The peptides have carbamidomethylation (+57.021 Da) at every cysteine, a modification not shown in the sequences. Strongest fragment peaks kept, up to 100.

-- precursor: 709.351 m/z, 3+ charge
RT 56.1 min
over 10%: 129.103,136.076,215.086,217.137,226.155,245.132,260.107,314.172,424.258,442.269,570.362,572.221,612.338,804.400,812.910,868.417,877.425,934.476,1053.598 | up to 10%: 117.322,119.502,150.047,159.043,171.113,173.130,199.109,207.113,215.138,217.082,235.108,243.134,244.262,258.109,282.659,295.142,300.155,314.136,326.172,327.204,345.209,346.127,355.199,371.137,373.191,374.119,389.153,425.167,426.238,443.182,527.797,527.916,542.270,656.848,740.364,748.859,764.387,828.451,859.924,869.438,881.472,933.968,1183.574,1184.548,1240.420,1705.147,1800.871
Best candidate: GAMLEPTDEEPKEEKPPTK
Assignment confidence: very strong, 99%
PTMs: none
Chemical formula: C91H148N22O34S
Explained intensity: 70%
Bond coverage: 9 of 18
Neutral mass: 2125.031 Da
Annotated peaks:
  129.103 y1-H2O
  171.113 internal PT-CO
  199.109 internal PT
  215.138 internal LE-CO
  217.082 internal TD
  217.137 internal ML-CO
  226.155 internal PK
  243.134 internal LE
  245.132 internal ML
  260.107 b3
  314.136 internal PTD
  327.204 y3-H2O
  345.209 y3
  346.127 internal TDE
  355.199 internal EPK
  373.191 b4
  374.119 internal DEE
  424.258 y4-H2O
  442.269 y4
  570.362 y5
  572.221 internal PTDEE
  612.338 internal PKEEK
  764.387 y13²⁺
  804.400 y14-NH3²⁺
  812.910 y14²⁺
  828.451 y7
  868.417 y15-H2O²⁺
  877.425 y15²⁺
  933.968 y16²⁺
  1053.598 y9

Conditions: The sample was taken from Homo sapiens. Fragmentation | HCD.